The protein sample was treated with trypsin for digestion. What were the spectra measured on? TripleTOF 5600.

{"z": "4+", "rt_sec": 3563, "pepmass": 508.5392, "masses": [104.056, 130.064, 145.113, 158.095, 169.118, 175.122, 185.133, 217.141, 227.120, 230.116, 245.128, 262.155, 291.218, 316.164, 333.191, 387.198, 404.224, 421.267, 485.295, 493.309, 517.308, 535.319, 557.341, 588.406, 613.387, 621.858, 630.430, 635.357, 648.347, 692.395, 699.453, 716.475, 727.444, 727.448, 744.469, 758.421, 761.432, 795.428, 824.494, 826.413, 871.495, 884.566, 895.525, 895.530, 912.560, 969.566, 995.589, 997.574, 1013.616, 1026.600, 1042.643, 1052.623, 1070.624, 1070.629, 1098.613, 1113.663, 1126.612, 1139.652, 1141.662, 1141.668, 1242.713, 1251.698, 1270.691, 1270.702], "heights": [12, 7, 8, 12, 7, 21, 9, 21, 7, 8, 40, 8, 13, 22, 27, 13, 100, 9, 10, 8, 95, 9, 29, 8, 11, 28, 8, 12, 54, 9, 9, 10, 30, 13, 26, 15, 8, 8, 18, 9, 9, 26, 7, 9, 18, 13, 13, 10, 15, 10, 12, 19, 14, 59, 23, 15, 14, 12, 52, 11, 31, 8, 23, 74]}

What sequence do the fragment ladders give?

A neutral mass of 2030.128 Da follows from the precursor at m/z 508.5392 with charge 4+.

For the y series, read from the C-terminus and start from water plus a proton (19.018):
y1 175.122: +156.104 = R
y2 262.155: +87.033 = S
y3 333.191: +71.036 = A
y4 404.224: +71.033 = A
y5 517.308: +113.084 = L/I
y6 648.347: +131.039 = M
y7 761.432: +113.085 = L/I
Step from the last y ion to MH+: 1269.70 = a gap, not read here

b ladder (N-terminus first), start = proton (1.007):
b? 630.430: +629.423 = a gap, not read here
b? 744.469: +114.039 = N
b? 912.560: +168.091 = tentatively A + P, order unknown
b? 1013.616: +101.056 = T
b? 1070.629: +57.013 = G
b? 1141.668: +71.039 = A
b? 1270.702: +129.034 = E

What the steps support is [629.423 Da]N[168.091 Da]TGAELMLAASR; they leave the rest open. L stands for leucine or isoleucine, which have the same mass.

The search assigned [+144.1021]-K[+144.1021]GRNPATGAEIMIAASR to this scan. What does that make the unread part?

[+144.1021]-K[+144.1021]GR weighs 629.422, for the gap of 629.423.
PA weighs 168.090, for the gap of 168.091.
Its calculated mass is 2030.130 Da, and the precursor gives 2030.128.

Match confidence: secure, 99%
What each peak is: 175.122 [y1] | 262.155 [y2] | 333.191 [y3] | 404.224 [y4] | 517.308 [y5] | 648.347 [y6] | 761.432 [y7] | 630.430 [b3] | 744.469 [b4] | 421.267 [b5^2] | 912.560 [b6] | 1013.616 [b7] | 1070.629 [b8] | 1141.668 [b9] | 1270.702 [b10] | 692.395 [b11^2] | 158.095 [y1-NH3] | 245.128 [y2-NH3] | 316.164 [y3-NH3] | 387.198 [y4-NH3] | 727.444 [b4-NH3] | 824.494 [b5-NH3] | 895.530 [b6-NH3] | 995.589 [b7-H2O] | 1052.623 [b8-H2O] | 716.475 [a4] | 884.566 [a6] | 1242.713 [a10]